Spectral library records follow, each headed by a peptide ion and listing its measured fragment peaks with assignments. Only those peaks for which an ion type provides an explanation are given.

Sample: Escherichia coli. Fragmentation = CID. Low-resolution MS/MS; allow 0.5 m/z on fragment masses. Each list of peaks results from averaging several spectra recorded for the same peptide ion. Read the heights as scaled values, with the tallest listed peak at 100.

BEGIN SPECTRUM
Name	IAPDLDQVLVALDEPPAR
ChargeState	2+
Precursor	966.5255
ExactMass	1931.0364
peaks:
(868.4,100) = y8
(874.8,92) = y16^2
(797.3,68) = y7
(440.4,64) = y4
(1064.5,59) = b10
(1080.5,55) = y10
(1493.7,43) = b14 isotope
(1081.4,42) = y10 isotope
(1492.5,37) = b14
(684.4,34) = y6
(1135.4,32) = b11
(852.5,29) = b8
(1065.5,27) = b10 isotope
(1136.6,27) = b11 isotope
(569.3,25) = y5
(1248.6,23) = b12
(1249.6,20) = b12 isotope
(441.2,17) = y4 isotope
(853.5,15) = b8 isotope
(1179.7,15) = y11
(1363.6,13) = b13
(1757.8,10) = b17
(685.4,10) = y6 isotope
(570.3,10) = y5 isotope
(1422.6,9) = y13
(551.2,9) = y5-H2O
END SPECTRUM
Match confidence: 99%